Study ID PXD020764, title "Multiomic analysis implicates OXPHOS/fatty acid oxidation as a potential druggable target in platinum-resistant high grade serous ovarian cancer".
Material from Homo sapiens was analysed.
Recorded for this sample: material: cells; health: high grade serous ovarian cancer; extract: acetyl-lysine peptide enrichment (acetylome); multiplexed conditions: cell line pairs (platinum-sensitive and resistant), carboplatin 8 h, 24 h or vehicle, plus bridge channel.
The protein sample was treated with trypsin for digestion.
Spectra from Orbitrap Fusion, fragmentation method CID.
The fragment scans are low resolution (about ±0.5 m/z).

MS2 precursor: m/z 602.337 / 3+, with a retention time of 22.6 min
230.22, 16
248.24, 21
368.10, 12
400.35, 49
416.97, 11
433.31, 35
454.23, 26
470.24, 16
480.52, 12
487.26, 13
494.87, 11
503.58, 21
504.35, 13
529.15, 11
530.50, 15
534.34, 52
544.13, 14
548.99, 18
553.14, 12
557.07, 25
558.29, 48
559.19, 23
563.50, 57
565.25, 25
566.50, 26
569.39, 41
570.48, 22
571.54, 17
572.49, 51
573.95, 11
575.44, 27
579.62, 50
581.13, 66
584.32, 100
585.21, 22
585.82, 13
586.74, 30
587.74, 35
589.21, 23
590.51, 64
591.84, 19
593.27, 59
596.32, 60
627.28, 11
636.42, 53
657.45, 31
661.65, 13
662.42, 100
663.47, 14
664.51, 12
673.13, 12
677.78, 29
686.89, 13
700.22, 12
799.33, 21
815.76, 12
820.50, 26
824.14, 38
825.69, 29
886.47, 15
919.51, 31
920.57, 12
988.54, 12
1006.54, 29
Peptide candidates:
1. (tmt)-EGAK(ac)YVSHGATGK(tmt) 0.99
Modifications: a TMT 6/10/11-plex tag on the N-terminus, acetylation on K4 and a TMT 6/10/11-plex tag on K13 | Formula: C74[13C]8H131N19[15N]2O24 | Share of listed intensity explained: 37% | Cleavages seen: 8 of 12 | Taxon: Homo sapiens | Stretches of unproven order: E1-A3, G9-A10, G12-K13
Annotation:
y6++: 400.35
y2+: 433.31
b3+: 487.26
b7-H2O++: 494.87
y3+: 534.34
b8-H2O++: 563.50
b8++: 572.49
b9-H2O++: 591.84
prec-H2O+++: 596.32
b10++: 636.42
b4+: 657.45
y5+: 662.42
y5+ isotope: 663.47
b5+: 820.50
y7+: 886.47
b6+: 919.51
b6+ isotope: 920.57
b7-H2O+: 988.54
b7+: 1006.54